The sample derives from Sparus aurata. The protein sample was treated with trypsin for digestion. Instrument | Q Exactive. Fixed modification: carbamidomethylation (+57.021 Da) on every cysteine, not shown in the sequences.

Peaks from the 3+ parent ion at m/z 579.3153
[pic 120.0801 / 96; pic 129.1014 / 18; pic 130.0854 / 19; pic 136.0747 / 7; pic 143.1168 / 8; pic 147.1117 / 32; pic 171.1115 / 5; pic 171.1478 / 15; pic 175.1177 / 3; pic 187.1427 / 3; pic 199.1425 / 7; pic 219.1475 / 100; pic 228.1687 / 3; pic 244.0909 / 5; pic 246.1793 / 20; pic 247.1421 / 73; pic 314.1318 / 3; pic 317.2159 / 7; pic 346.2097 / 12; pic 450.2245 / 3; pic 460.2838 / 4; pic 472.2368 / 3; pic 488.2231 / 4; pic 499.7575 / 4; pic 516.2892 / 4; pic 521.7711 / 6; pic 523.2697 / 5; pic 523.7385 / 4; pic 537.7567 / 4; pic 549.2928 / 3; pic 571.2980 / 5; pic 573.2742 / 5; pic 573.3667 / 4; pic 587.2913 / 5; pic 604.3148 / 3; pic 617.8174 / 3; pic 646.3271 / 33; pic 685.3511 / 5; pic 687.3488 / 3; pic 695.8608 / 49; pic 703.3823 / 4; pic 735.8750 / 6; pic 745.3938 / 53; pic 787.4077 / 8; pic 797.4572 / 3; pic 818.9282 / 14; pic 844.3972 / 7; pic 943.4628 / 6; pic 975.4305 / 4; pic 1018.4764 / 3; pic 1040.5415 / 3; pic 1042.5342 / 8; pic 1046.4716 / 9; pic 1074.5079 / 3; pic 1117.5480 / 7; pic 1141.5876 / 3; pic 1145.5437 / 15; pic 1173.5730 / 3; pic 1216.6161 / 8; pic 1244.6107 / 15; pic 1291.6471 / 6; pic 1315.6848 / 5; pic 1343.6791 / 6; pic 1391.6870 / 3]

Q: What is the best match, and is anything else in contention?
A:
  VFVVGQYRPAGNMAVK	firm

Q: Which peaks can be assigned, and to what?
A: 147.11 [y1], 246.18 [y2], 317.22 [y3], 787.41 [y8], 617.82 [y11++], 1291.65 [y12], 646.33 [y12++], 695.86 [y13++], 745.39 [y14++], 818.93 [y15++], 247.14 [b2], 346.21 [b3], 129.10 [y1-H2O], 130.09 [y1-NH3], 228.17 [y2-H2O], 687.35 [y13-NH3++], 219.15 [a2], 143.12 [int AV-CO], 171.11 [int AV], 171.15 [int VV-CO], 199.14 [int VV], 120.08 [Imm-F], 136.07 [Imm-Y]

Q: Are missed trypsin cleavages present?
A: There are none.

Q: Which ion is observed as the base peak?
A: The signal at m/z 219.1475 corresponds to a2, namely the first 2 residues (VF), charge 1+, minus CO.

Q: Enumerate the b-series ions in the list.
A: b2 and b3.